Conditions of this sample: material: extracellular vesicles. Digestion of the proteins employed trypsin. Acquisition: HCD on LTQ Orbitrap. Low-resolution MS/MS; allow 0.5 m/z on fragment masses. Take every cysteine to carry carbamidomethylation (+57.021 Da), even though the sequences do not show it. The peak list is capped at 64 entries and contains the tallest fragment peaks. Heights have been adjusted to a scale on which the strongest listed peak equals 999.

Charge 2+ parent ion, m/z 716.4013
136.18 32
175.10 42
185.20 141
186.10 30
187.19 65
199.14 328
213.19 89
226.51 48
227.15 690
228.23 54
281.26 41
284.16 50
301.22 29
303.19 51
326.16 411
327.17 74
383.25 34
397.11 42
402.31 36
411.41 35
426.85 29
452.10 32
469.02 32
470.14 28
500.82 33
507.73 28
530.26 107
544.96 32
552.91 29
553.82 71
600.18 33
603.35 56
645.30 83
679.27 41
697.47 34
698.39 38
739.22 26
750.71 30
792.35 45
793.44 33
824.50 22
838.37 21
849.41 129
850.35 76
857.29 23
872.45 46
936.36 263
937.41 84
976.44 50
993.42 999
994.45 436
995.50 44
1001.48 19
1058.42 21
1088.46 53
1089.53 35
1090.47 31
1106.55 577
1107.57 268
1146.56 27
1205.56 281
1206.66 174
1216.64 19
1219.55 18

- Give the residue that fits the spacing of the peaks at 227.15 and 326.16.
  Peak-to-peak difference 99.01; matches valine (V), residue mass 99.07.

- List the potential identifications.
  ILVIGSGFDQVQR - confident

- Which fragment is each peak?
  175.10 is y1, 199.14 is a2, 227.15 is b2, 303.19 is y2, 326.16 is b3, 402.31 is y3, 411.41 is a4, 530.26 is y4, 553.82 is y10(2+), 603.35 is y11(2+), 645.30 is y5, 792.35 is y6, 849.41 is y7, 850.35 is y7+i, 936.36 is y8, 937.41 is y8+i, 976.44 is y9-NH3, 993.42 is y9, 994.45 is y9+i, 1088.46 is y10-H2O, 1106.55 is y10, 1107.57 is y10+i, 1205.56 is y11, 1206.66 is y11+i

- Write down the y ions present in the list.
  y1, y2, y3, y4, y5, y6, y7, y8, y9, y10 and y11.

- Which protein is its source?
  Plexin-B2a isoform X1 (plxnb2a.1, A0AC58J7C8), residues 1040 to 1052.

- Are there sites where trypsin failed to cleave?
  The peptide contains none.